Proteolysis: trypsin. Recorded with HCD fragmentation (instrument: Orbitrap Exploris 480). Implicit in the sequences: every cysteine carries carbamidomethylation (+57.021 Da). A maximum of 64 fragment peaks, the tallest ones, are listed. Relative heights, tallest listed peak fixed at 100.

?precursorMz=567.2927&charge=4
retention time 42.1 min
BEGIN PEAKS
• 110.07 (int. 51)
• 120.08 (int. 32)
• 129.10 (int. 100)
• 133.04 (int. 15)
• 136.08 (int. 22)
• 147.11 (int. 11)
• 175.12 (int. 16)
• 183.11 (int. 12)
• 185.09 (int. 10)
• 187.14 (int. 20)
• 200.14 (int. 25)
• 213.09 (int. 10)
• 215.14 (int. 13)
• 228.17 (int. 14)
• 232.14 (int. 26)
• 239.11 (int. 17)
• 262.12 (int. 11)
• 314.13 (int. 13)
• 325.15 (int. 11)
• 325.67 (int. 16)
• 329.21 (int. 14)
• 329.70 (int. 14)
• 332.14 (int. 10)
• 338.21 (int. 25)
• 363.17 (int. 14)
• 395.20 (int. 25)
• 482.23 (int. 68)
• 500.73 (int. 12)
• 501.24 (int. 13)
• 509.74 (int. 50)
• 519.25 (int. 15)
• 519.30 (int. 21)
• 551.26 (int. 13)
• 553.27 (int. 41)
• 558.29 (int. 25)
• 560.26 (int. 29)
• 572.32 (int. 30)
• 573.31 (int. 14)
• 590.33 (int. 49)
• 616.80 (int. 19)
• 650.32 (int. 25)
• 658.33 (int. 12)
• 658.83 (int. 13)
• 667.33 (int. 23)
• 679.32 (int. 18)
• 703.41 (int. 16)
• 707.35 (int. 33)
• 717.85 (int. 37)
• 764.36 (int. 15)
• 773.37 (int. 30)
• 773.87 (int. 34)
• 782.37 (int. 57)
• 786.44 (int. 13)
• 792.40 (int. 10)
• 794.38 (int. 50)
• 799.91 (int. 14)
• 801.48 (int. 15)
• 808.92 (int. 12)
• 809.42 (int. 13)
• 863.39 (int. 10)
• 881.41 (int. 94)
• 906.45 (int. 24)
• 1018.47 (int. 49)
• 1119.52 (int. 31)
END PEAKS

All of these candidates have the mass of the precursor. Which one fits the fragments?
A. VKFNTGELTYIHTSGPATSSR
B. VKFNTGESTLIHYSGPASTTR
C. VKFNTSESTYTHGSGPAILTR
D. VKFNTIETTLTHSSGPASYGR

D fits best.

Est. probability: 99%
Assignments: imm H 110.07; imm F 120.08; imm Y 136.08; y1 175.12; internal-TI-CO 187.14; internal-TI 215.14; b2 228.17; y2 232.14; internal-TH 239.11; internal-FN 262.12; internal-ETT-H2O 314.13; y6^2 325.67; internal-ETT 332.14; internal-FNT 363.17; y3 395.20; y4 482.23; y10-H2O^2 500.73; y10^2 509.74; y11-H2O^2 551.26; y5 553.27; y11^2 560.26; b5-H2O 572.32; b5 590.33; y12^2 616.80; y6 650.32; y13-H2O^2 658.33; y13-H2O^2 iso1 658.83; y13^2 667.33; b6 703.41; y7 707.35; y14^2 717.85; y15-H2O^2 773.37; y15-H2O^2 iso1 773.87; y15^2 782.37; y8 794.38; b15-H2O^2 799.91; b15^2 808.92; b15^2 iso1 809.42; y9-H2O 863.39; y9 881.41; y10 1018.47; y11 1119.52